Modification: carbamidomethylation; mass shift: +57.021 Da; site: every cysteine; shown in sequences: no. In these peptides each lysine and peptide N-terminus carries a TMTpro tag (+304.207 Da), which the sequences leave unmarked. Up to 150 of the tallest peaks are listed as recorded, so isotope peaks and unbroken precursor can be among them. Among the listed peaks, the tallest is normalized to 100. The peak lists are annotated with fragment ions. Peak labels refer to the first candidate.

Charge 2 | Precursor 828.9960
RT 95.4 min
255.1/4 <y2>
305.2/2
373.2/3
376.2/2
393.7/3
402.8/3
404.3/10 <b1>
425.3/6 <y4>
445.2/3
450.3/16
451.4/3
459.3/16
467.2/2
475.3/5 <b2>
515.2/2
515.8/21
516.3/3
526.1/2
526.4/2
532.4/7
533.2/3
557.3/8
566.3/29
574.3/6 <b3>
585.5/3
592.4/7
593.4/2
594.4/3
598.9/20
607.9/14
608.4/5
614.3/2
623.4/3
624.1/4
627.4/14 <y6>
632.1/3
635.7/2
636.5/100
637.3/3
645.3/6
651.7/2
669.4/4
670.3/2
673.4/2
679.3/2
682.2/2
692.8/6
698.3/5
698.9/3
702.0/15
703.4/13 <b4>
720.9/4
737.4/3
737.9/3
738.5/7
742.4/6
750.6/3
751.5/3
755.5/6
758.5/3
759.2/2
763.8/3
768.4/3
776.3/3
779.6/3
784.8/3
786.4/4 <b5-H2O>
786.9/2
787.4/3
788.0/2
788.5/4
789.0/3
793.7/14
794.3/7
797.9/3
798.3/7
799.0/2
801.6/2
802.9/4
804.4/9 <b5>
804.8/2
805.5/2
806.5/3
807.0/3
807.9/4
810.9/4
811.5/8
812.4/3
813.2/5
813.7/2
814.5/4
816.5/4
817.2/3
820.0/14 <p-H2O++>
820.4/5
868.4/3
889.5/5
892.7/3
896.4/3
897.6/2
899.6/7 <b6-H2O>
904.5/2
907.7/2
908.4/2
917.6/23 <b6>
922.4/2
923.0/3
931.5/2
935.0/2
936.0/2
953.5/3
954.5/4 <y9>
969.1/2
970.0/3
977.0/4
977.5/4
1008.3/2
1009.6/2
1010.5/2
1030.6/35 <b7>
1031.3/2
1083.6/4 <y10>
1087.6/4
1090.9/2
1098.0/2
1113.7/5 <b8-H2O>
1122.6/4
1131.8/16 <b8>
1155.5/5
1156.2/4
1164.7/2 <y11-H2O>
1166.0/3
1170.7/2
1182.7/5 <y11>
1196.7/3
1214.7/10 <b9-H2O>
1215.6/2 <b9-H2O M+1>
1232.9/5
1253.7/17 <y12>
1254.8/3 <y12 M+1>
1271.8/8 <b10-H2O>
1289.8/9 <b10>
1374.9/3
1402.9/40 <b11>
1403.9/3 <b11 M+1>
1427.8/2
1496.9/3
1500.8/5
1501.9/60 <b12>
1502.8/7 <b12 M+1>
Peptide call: VAVETLITTGLVH
Est. probability: 99%
Modifications: only the fixed ones
Mass error: -0.5 ppm
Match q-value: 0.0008
Measured neutral mass: 1655.977 Da
Cleavage: one end was not made by the enzyme

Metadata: The sample under study is from Streptomyces formicae. The proteins underwent trypsin digestion. Acquired on Orbitrap Eclipse with CID. Fragment tolerance: 0.5 m/z.